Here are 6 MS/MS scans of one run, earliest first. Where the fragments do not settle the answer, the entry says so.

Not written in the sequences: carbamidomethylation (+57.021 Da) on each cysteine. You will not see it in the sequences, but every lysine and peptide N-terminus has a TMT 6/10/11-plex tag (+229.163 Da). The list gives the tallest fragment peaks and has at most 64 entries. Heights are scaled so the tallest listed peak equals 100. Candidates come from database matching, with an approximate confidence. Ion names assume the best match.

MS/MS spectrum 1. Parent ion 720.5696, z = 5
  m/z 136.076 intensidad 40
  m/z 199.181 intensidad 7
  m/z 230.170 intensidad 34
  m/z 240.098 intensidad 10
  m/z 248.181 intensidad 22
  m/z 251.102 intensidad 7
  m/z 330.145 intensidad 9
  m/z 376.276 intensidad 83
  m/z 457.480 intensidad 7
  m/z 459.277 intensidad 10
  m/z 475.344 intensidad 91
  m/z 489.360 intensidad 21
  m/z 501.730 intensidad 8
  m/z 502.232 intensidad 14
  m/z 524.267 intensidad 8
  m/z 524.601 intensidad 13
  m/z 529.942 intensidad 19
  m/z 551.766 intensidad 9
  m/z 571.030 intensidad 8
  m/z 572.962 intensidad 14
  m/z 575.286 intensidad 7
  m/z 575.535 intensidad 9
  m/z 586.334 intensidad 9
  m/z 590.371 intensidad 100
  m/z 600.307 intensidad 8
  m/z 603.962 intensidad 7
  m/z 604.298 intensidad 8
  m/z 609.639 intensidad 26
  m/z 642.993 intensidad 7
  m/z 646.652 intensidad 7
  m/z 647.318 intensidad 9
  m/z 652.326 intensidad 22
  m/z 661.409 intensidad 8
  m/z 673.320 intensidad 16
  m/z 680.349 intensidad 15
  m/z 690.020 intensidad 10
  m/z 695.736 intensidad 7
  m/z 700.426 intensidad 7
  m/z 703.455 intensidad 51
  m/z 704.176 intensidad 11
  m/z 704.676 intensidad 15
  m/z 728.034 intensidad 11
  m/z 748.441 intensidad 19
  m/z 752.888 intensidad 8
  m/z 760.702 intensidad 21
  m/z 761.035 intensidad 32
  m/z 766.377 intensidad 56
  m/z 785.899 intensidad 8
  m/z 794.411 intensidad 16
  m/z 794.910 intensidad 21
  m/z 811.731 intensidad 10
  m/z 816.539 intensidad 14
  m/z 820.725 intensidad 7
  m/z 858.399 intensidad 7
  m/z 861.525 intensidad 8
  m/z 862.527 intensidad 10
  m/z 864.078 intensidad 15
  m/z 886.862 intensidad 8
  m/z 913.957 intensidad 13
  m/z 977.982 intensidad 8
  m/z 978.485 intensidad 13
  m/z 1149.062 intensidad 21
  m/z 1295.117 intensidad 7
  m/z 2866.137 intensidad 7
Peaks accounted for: y1 (376.276), y2 (475.344), y3 (590.371), y4 (703.455), y5 (816.539), b9²⁺ (680.349), imm. Y (136.076), tag ion (230.170)
Top hit: EREMAEIRDQM(ox)QQQLNDYEQLLDVK via the M+2 peak
ID confidence: 80%
Not ruled out: EREM(ox)AEIRDQMQQQLNDYEQLLDVK via the M+2 peak, probability 5%; anything else, probability 15%
The fragments leave the site open.

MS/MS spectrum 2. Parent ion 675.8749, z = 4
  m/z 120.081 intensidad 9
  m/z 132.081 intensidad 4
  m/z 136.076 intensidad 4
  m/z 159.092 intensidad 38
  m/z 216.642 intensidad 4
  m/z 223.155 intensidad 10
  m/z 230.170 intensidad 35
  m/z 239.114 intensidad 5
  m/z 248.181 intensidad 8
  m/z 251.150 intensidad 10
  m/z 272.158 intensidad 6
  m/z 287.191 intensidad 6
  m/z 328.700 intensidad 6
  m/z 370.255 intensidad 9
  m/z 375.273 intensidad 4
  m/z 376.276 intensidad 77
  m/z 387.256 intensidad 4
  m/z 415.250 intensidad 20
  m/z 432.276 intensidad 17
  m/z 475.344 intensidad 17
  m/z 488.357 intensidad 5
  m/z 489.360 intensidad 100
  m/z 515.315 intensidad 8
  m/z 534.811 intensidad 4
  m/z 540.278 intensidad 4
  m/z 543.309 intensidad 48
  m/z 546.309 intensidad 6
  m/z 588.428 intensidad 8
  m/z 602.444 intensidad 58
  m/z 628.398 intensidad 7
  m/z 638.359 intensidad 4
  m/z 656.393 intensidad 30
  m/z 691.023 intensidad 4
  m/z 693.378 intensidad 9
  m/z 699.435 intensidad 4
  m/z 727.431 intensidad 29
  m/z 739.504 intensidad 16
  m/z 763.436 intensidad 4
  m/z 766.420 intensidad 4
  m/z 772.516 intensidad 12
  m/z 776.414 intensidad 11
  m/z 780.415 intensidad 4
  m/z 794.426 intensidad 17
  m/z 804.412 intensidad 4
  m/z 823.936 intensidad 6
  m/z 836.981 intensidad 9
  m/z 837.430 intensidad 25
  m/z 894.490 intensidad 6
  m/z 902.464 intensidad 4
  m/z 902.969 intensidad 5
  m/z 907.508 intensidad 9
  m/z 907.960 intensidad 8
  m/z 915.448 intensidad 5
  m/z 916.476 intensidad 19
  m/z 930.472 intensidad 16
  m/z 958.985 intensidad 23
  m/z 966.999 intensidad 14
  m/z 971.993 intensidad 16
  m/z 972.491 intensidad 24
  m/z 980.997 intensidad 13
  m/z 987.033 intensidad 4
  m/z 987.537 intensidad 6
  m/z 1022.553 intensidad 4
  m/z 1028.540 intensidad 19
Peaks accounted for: y1 (376.276), y2 (489.360), y3 (602.444), y4 (739.504), y4²⁺ (370.255), y13²⁺ (987.033), y14²⁺ (1022.553), b1 (287.191), b2 (415.250), b3 (543.309), b4 (656.393), b5 (727.431), b7 (1028.540), b11²⁺ (780.415), b12²⁺ (837.430), b13²⁺ (930.472), b14²⁺ (980.997), b14-H2O²⁺ (971.993), b14-NH3²⁺ (972.491), a2 (387.256), a3 (515.315), a4 (628.398), a5 (699.435), internal HL-CO (223.155), internal TH (239.114), internal HL (251.150), imm. F (120.081), imm. W (159.092), tag ion (230.170), y13²⁺+i (987.537)
Top hit: GQQLAWDFVRENWTHLLK via the M+1 peak
ID confidence: 99%

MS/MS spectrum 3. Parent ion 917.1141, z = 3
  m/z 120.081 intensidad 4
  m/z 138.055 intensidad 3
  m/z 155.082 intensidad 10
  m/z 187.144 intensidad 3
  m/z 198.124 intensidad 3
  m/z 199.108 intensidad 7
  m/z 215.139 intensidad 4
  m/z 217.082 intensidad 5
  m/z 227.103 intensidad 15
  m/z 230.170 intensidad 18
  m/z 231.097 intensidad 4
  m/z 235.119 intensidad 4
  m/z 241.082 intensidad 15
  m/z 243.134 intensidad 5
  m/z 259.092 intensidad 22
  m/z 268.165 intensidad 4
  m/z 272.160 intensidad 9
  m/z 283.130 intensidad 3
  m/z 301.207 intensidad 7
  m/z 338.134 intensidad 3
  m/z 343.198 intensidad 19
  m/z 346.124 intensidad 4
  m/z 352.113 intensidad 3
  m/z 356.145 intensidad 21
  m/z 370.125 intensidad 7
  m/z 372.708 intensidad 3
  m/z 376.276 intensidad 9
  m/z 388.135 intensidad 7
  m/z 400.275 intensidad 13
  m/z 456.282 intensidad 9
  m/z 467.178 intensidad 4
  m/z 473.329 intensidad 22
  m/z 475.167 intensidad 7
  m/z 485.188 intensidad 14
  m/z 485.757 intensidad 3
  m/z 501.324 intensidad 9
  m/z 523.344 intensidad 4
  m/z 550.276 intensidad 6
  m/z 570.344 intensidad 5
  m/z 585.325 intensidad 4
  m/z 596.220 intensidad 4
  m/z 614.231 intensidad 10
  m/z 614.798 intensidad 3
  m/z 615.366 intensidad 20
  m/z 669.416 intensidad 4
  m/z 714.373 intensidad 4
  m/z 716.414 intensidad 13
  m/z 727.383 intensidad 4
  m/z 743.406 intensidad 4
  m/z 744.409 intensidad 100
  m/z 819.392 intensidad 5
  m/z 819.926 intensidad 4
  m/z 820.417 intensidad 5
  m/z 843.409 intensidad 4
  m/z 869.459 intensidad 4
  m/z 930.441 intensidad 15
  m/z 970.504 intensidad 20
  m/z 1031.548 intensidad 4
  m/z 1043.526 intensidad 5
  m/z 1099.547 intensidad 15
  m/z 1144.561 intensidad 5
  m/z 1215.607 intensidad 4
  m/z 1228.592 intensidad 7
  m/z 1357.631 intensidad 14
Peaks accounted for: b1 (301.207), b2 (400.275), b3 (501.324), b4 (615.366), b5 (744.409), b7 (970.504), b8 (1099.547), b9 (1228.592), b10 (1357.631), y3-CH4SO (272.160), y4-CH4SO (343.198), y5-CH4SO (456.282), y6-CH4SO (585.325), y8-CH4SO (843.409), y9-CH4SO (930.441), y10-CH4SO (1043.526), y12-CH4SO (1215.607), b5-NH3 (727.383), a3 (473.329), a5 (716.414), internal EPE-H2O (338.134), internal SEE (346.124), internal EPE (356.145), internal EEE-H2O (370.125), internal EEE (388.135), internal SEEE (475.167), internal EPEE (485.188), internal PEEEE (614.231), tag ion (230.170)
Top hit: AVTNEPEEEELATLSEEEIAM(ox)AV
ID confidence: 90%

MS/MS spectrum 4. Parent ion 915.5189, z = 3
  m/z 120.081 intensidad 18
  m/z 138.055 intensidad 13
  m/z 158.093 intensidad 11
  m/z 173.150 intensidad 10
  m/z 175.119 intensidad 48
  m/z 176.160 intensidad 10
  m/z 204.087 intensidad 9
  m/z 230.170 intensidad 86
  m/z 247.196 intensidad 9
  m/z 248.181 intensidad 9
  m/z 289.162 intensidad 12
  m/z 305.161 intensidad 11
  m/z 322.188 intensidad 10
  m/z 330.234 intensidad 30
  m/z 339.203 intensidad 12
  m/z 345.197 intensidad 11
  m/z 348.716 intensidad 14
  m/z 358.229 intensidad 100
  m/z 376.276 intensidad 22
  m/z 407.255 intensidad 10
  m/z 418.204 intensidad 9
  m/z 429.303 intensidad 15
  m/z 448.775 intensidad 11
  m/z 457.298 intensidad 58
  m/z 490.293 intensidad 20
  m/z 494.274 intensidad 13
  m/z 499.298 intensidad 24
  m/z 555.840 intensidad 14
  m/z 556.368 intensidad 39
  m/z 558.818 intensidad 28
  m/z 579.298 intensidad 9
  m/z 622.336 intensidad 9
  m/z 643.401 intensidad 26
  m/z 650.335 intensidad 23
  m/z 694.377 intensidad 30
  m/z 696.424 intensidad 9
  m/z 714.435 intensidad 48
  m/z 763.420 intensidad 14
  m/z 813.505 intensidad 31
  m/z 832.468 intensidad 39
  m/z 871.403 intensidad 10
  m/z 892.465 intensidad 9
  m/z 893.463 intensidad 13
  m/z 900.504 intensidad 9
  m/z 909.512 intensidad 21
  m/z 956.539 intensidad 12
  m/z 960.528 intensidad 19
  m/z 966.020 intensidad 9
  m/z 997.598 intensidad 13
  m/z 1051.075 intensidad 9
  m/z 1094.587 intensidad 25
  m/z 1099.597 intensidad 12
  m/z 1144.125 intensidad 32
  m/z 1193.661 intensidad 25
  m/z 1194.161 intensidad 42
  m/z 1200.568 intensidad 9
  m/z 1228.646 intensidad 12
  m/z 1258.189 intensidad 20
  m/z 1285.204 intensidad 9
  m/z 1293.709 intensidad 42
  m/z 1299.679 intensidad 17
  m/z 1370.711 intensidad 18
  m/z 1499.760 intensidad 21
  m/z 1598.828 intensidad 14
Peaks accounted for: y1 (175.119), y2 (322.188), y4 (494.274), y5 (622.336), y7 (832.468), y8 (960.528), y9²⁺ (558.818), y12²⁺ (694.377), y17²⁺ (966.020), y19²⁺ (1051.075), y20²⁺ (1094.587), y21²⁺ (1144.125), y22²⁺ (1193.661), b1 (358.229), b2 (457.298), b3 (556.368), b4 (643.401), b5 (714.435), b6 (813.505), b16²⁺ (956.539), b22²⁺ (1285.204), y1-NH3 (158.093), y2-NH3 (305.161), y9-NH3 (1099.597), y10-NH3 (1228.646), y11-NH3 (1299.679), y12-NH3 (1370.711), y13-NH3 (1499.760), y14-NH3 (1598.828), b5-H2O (696.424), b8-H2O (997.598), a1 (330.234), a2 (429.303), precursor-NH3³⁺ (909.512), internal QPL (339.203), imm. F (120.081), tag ion (230.170), y22²⁺+i (1194.161)
Top hit: QVVSAVTTLVEAAERQPLQATFR via the M+1 peak
ID confidence: 99%

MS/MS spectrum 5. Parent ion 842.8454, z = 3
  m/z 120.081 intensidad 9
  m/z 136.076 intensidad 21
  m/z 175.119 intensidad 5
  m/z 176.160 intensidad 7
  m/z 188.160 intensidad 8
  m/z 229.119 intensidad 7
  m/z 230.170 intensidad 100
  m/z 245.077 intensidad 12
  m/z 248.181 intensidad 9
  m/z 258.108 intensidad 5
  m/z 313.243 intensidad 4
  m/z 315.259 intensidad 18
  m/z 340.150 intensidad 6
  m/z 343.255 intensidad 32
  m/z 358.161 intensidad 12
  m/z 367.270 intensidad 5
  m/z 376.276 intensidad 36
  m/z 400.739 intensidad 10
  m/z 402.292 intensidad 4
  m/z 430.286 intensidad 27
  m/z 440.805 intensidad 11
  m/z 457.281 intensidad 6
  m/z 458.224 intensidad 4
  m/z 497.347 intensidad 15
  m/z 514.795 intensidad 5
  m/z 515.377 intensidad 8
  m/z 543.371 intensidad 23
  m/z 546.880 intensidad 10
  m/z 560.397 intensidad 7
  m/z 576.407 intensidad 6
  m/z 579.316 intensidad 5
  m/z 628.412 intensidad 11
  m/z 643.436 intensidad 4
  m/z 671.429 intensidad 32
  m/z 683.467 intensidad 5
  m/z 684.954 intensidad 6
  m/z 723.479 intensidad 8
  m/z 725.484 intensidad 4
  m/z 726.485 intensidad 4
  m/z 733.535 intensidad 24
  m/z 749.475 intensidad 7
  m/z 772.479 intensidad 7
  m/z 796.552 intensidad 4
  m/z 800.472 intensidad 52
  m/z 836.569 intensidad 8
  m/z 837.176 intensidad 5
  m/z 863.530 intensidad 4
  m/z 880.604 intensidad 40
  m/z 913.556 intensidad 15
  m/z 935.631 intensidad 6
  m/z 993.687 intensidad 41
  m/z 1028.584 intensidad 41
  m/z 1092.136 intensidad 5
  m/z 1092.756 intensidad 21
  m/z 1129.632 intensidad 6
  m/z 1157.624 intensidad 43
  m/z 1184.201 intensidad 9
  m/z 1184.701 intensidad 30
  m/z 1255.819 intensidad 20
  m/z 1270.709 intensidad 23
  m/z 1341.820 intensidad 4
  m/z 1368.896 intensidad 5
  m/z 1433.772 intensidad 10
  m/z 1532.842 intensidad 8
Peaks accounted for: y1 (376.276), y2 (733.535), y2²⁺ (367.270), y3 (880.604), y3²⁺ (440.805), y4 (993.687), y4²⁺ (497.347), y5 (1092.756), y5²⁺ (546.880), y6 (1255.819), y6²⁺ (628.412), y7 (1368.896), y7²⁺ (684.954), y8²⁺ (749.475), y10²⁺ (863.530), y14²⁺ (1092.136), b1 (343.255), b2 (430.286), b3 (543.371), b4 (671.429), b5 (800.472), b6 (913.556), b7 (1028.584), b8 (1157.624), b9 (1270.709), b10 (1433.772), b11 (1532.842), a1 (315.259), a2 (402.292), a3 (515.377), a4 (643.436), a5 (772.479), a8 (1129.632), internal LD (229.119), internal DE (245.077), internal QE (258.108), internal ELD-H2O (340.150), internal ELD (358.161), internal SLQE (458.224), imm. F (120.081), imm. Y (136.076), tag ion (230.170)
Top hit: LSLQELDELYVIFKK via the M+1 peak
ID confidence: 99%

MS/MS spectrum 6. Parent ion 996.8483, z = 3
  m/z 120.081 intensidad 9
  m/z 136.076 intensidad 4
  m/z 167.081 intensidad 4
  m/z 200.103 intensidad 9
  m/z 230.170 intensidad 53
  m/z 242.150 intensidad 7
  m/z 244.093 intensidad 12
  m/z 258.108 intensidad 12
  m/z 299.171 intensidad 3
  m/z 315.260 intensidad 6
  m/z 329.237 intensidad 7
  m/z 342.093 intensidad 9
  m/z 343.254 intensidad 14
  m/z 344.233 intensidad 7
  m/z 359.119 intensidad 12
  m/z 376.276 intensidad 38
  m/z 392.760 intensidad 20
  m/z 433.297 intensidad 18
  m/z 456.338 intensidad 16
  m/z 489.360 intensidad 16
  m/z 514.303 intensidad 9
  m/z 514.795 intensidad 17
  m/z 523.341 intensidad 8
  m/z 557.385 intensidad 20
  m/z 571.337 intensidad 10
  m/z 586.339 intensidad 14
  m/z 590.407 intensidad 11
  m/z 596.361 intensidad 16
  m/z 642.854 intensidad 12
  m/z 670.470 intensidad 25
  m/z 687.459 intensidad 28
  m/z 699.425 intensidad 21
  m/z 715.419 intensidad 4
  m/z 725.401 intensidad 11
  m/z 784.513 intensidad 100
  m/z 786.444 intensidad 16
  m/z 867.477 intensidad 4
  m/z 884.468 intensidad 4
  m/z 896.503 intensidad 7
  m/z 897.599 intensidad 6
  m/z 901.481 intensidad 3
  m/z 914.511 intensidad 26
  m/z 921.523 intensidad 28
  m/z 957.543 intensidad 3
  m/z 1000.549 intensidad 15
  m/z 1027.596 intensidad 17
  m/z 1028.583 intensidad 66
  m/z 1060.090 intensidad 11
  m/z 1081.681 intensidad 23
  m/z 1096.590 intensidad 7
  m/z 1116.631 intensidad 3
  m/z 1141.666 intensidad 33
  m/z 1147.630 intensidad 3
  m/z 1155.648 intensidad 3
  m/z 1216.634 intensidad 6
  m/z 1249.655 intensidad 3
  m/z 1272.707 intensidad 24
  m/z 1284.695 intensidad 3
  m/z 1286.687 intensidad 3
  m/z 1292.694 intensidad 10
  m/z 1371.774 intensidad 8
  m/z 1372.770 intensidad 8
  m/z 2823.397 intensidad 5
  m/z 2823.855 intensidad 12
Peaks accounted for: y1 (376.276), y2 (433.297), y3 (596.361), y4 (725.401), y6 (921.523), b3 (586.339), b4 (699.425), b6 (914.511), b7 (1027.596), b8 (1155.648), b9 (1284.695), b6-H2O (896.503), imm. Y (136.076), tag ion (230.170)
Top hit: NLELSQIQEIVDCMYPVEYGK via the M+2 peak
ID confidence: 98%

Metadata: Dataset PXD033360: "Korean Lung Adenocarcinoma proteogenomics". Taxonomy: Homo sapiens. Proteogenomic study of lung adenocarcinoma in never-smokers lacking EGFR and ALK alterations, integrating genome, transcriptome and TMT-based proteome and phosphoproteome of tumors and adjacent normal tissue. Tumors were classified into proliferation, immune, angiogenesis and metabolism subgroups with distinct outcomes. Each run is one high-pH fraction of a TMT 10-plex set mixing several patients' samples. The protease used was trypsin. Fragment spectra were generated by HCD and measured on Q Exactive.